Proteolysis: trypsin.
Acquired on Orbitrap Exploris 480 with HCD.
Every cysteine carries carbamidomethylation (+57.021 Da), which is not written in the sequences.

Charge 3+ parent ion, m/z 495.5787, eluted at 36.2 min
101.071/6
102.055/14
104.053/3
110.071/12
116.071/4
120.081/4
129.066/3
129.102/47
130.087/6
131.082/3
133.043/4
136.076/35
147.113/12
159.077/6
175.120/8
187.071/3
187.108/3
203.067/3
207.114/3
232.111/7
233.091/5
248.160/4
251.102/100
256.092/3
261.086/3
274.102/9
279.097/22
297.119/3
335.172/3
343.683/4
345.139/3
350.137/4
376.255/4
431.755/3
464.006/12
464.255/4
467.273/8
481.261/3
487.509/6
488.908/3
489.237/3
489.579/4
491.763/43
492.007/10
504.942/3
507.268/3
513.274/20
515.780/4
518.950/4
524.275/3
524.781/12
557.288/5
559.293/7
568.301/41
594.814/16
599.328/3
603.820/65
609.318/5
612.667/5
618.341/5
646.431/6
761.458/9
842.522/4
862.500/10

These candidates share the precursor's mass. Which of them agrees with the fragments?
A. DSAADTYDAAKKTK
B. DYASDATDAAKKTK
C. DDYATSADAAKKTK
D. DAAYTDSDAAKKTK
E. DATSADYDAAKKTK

Candidate B. The number of matched b and y ions is 8 for A, 13 for B, 5 for C, 6 for D and 6 for E.

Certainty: 99%
What each peak is: 116.07 is y2-NH3²⁺, 129.10 is y1-H2O, 130.09 is y1-NH3, 131.08 is int AS-CO, 136.08 is immonium Y, 147.11 is y1, 159.08 is int AS, 187.07 is int DA, 203.07 is int SD, 248.16 is y2, 251.10 is a2, 256.09 is int ASD-H2O, 261.09 is b2-H2O, 274.10 is int ASD, 279.10 is b2, 345.14 is int ASDA, 350.14 is b3, 376.26 is y3, 431.76 is y8²⁺, 467.27 is y9²⁺, 489.58 is precursor-H2O³⁺, 515.78 is y10-H2O²⁺, 524.78 is y10²⁺, 559.29 is y11-H2O²⁺, 568.30 is y11²⁺, 594.81 is y12-H2O²⁺, 603.82 is y12²⁺, 646.43 is y6, 761.46 is y7, 862.50 is y8